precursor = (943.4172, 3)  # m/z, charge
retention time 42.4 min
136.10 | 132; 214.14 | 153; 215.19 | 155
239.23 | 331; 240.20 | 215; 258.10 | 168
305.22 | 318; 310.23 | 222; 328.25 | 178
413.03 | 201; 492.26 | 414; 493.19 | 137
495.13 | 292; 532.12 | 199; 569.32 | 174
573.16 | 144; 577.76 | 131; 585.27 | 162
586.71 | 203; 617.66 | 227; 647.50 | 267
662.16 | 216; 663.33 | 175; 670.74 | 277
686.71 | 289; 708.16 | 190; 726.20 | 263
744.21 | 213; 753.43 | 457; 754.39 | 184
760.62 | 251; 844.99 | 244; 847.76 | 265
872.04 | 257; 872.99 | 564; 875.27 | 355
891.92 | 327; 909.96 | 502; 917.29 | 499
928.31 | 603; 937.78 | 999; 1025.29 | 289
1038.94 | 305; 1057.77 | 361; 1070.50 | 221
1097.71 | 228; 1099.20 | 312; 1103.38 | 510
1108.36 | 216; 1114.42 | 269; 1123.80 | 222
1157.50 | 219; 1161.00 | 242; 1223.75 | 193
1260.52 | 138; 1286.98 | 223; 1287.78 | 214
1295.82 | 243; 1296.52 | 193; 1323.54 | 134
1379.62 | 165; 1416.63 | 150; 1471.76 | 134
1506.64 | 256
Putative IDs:
- HTQQEEPTENEPDHSEYAVDLGFR: 0.90
Modifications: none
Chemical formula: C120H174N34O46
Precursor error: -0.8 ppm
Matched intensity: 29%
Backbone bonds with an ion: 8 of 23
Protein match: Ubiquitin recognition factor in ER-associated degradation protein 1 (ufd1.S, Q6P704)
Observed mass: 2827.230 Da
Peak identities:
- 136.10: Imm-Y
- 239.23: b2
- 305.22: y2-NH3
- 492.26: y4
- 493.19: y4 isotope
- 495.13: b4
- 647.50: y11^2+
- 753.43: b6 or y13^2+
- 875.27: y15^2+
- 937.78: precursor-H2O^3+
- 1038.94: y18^2+
- 1103.38: y19^2+
- 1295.82: y22^2+
- 1323.54: b11

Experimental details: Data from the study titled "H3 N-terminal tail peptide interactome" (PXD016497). Sample from Xenopus laevis. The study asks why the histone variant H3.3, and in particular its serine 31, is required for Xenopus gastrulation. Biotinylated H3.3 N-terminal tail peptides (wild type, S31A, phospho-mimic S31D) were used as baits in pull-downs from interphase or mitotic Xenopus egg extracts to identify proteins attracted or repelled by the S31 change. Protein cleavage by trypsin. The mass spectrometer used was Orbitrap Fusion, with HCD as the fragmentation method. Expect fragment mass errors of up to 0.5 m/z.